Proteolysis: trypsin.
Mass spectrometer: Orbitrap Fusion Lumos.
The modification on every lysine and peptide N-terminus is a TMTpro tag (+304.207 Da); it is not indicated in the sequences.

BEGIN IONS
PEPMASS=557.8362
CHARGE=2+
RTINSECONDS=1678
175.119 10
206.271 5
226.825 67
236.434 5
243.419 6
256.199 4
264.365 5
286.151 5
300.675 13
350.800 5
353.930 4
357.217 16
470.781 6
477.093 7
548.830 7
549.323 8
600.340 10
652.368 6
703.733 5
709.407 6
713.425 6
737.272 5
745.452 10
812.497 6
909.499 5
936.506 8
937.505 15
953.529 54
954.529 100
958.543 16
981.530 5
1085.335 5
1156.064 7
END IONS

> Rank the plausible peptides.
1. TGHLVQR - very likely, 95%

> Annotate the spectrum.
y1 = 175.119, y6 = 709.407, b3 = 600.340, b4 = 713.425, b4++ = 357.217, b5 = 812.497, b6++ = 470.781, y2-NH3 = 286.151, p-H2O++ = 548.830, p-NH3++ = 549.323

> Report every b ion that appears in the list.
b3, b4, b5 and b6.

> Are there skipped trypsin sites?
None present.

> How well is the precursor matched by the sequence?
Calculation gives m/z 557.8362, hence an error of -0.1 ppm.

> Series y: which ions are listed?
y1 and y6.